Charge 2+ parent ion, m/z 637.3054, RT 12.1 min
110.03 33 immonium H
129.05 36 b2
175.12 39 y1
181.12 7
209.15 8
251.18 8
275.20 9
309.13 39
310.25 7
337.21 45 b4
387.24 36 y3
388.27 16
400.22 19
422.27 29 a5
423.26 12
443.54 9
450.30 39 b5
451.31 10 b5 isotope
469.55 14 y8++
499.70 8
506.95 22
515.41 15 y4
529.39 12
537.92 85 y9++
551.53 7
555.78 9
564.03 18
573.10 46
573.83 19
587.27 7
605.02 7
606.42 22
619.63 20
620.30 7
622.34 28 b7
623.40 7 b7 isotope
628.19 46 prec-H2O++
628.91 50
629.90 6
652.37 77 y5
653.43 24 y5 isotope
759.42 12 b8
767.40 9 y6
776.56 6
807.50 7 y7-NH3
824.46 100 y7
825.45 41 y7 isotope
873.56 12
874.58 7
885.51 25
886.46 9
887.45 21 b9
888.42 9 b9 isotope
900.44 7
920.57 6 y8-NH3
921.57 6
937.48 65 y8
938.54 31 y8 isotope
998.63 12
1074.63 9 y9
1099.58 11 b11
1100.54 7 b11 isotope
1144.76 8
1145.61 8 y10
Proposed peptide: GAAHLGDHQPDR [near certain, 99%]
Mods: none
Elemental formula: C52H80N20O18
Matched intensity: 65%
Protein: Rhoptry neck protein RON8 (RON8, S8F1T4)
Organism: Toxoplasma gondii
Residues whose order the peaks leave open: G1-A2, P10-D11

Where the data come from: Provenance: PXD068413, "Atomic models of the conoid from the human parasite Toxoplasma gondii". Taxon: Toxoplasma gondii. Peptides were produced with trypsin as the protease. The spectra were recorded on Orbitrap Eclipse. Fragments were measured at unit resolution, so match them within 0.5 m/z.